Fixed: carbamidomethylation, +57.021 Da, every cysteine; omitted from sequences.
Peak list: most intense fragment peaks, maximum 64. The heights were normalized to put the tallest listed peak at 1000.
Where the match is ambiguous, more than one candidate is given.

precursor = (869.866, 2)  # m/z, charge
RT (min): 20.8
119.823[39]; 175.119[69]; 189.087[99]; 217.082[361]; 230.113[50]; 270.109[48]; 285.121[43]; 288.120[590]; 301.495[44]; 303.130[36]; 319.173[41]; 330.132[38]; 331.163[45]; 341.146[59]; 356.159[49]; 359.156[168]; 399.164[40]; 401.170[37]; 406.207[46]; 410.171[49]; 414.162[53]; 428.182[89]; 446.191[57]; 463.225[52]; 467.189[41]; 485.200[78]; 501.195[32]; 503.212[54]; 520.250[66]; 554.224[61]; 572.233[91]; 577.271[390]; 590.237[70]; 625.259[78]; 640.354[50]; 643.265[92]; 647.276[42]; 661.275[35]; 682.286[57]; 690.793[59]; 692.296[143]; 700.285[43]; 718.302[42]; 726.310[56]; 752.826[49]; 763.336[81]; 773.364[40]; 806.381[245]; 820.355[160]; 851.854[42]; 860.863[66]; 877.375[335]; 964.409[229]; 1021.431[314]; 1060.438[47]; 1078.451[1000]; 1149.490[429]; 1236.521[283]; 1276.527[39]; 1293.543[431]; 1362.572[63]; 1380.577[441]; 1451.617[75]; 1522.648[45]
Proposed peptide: SEAASGSAGGSGGADGGGSGSR
Confidence: very high, 99%
PTMs: none | Intensity explained: 87% | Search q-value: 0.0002 | Protein: Glutaredoxin-related protein 5, mitochondrial (GLRX5, Q5ZK23) | Residues: 26-47 | Taxon: Gallus gallus | Order not shown by the fragments: S1-E2, G20-S21
What each peak is: y_1 at 175.119 | a_2 at 189.087 | b_2 at 217.082 | int(AAS) at 230.113 | b_3-H2O at 270.109 | b_3 at 288.120 | int(ASGS) at 303.130 | y_3 at 319.173 | a_4 at 331.163 | b_4-H2O at 341.146 | b_4 at 359.156 | y_4 at 406.207 | b_5-H2O at 428.182 | b_5 at 446.191 | y_5 at 463.225 | b_6-H2O at 485.200 | b_6 at 503.212 | y_6 at 520.250 | b_7-H2O at 572.233 | y_7 at 577.271 | b_7 at 590.237 | b_8-H2O at 643.265 | y_17 2+ at 647.276 | b_8 at 661.275 | y_18 2+ at 690.793 | y_8 at 692.296 | b_9-H2O at 700.285 | b_9 at 718.302 | y_19 2+ at 726.310 | y_20-H2O 2+ at 752.826 | y_9 at 763.336 | y_10 at 820.355 | parent-H2O 2+ at 860.863 | y_11 at 877.375 | y_12 at 964.409 | y_13 at 1021.431 | y_14-H2O at 1060.438 | y_14 at 1078.451 | y_15 at 1149.490 | y_16 at 1236.521 | y_17 at 1293.543 | y_18-H2O at 1362.572 | y_18 at 1380.577 | y_19 at 1451.617 | y_20 at 1522.648

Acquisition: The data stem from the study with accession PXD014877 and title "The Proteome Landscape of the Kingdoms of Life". Sample conditions: organism: Gallus gallus; fraction: high-pH fraction 7. The sample was digested using trypsin. Tandem mass spectra were obtained on Q Exactive by means of HCD fragmentation.